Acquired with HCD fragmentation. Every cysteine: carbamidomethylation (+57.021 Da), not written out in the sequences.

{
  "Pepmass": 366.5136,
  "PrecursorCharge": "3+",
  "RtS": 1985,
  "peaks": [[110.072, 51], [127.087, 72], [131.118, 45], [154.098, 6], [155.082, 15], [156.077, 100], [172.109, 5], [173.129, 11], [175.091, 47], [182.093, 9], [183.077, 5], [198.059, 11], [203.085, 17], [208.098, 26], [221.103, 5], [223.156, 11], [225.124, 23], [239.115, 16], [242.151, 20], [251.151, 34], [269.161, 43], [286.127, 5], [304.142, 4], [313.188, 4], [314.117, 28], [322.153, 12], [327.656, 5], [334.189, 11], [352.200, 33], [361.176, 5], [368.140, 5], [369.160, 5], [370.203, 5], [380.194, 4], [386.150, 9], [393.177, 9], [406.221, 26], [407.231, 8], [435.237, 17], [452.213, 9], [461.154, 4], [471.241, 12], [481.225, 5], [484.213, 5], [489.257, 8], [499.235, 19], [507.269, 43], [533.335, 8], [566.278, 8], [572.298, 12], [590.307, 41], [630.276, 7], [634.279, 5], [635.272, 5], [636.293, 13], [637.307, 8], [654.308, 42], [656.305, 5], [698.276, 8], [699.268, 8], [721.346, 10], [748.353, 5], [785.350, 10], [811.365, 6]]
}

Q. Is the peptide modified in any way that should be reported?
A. Yes, it carries oxidation on M5.

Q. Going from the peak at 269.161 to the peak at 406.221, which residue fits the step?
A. Spacing 137.060 -> histidine (H), residue mass 137.059.

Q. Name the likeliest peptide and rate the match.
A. {"LQAMM[+15.9949]THLH": "very strong, 99%"}

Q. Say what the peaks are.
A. 156.077 y1 | 269.161 y2 | 406.221 y3 | 507.269 y4 | 654.308 y5 | 327.656 y5²⁺ | 785.350 y6 | 393.177 y6²⁺ | 242.151 b2 | 313.188 b3 | 251.151 y2-H2O | 489.257 y4-H2O | 590.307 y5-CH4SO | 636.293 y5-H2O | 721.346 y6-CH4SO | 361.176 y6-CH4SO²⁺ | 484.213 y8-NH3²⁺ | 225.124 b2-NH3 | 811.365 b7-H2O | 334.189 THL-H2O internal | 352.200 THL internal | 368.140 M[+15.9949]TH-H2O internal | 386.150 M[+15.9949]TH internal | 499.235 M[+15.9949]THL internal | 110.072 imm H

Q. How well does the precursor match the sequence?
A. Theory gives m/z 366.5125; the error is then +2.9 ppm.

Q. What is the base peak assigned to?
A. The signal at m/z 156.077 corresponds to y1, namely the last residue (H), charge 1+.

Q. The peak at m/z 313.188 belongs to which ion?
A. The peak at m/z 313.188 is the ion b3, which here means the first 3 residues (LQA), charge 1+.

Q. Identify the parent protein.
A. Forkhead box protein P1 (FOXP1, Q9H334), residues 362 to 370 (other genes whose proteins hold it: 1).